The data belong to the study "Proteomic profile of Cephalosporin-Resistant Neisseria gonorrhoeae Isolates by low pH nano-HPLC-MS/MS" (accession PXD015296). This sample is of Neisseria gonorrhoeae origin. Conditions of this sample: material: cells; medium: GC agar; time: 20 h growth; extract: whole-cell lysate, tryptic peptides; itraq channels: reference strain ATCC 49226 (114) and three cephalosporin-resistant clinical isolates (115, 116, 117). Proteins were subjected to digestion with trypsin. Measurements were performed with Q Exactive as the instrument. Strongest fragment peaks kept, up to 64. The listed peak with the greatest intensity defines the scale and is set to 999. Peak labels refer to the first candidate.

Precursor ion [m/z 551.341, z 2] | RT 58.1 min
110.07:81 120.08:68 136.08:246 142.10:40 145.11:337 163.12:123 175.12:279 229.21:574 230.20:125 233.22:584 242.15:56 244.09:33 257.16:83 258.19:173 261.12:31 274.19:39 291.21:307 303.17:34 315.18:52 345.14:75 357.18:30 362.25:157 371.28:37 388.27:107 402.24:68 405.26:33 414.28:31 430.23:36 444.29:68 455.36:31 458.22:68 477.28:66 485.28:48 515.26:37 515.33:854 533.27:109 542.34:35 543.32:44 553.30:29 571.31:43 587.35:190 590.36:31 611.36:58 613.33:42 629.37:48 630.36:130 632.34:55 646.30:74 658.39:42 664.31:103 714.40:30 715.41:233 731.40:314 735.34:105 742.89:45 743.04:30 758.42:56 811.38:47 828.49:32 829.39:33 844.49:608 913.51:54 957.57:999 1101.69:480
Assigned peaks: y5 at 515.33, y8 at 844.49, tag ion at 145.11, y7 at 731.40, y1 at 175.12, b6 at 715.41, b4 at 587.35, b1 at 258.19, y6 at 630.36, a1 at 230.20, y2-NH3 at 257.16, internal TDAG at 345.14, y4 at 444.29, internal AGI at 242.15, y6-NH3 at 613.33, b5 at 658.39, y2 at 274.19, b2 at 371.28, internal DAG at 244.09, b7 at 828.49, internal DAGI at 357.18
Candidate peptides:
1. [iTRAQ4plex]-LLTDAGIVR: secure, 99%
Explained intensity: 41%
Order taken from the database: none
Looks chimeric with: [iTRAQ4plex]-ESTAMAYYLDAK[iTRAQ4plex] (3+, m/z 550.95): y1 at 291.21, y2 at 362.25, y3 at 477.28, b4 at 533.27, y4 at 590.36, b5 at 664.31, b6 at 735.34